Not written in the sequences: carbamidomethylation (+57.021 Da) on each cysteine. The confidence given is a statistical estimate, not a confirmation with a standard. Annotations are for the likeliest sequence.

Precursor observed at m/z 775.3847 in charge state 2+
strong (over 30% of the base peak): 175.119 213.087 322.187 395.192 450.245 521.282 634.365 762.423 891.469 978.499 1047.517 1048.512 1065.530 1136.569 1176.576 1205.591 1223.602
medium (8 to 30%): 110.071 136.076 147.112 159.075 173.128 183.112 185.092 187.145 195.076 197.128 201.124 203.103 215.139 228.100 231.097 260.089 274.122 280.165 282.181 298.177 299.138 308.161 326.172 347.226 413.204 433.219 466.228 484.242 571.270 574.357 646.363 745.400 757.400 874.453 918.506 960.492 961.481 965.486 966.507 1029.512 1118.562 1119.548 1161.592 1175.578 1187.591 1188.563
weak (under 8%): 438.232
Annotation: none
What it could be: no peptide assigned

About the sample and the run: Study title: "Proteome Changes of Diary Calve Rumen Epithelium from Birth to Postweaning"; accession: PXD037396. Material from Bos taurus was analysed. Proteins were cut into peptides with trypsin. Which instrument and fragmentation? Q Exactive HF and HCD.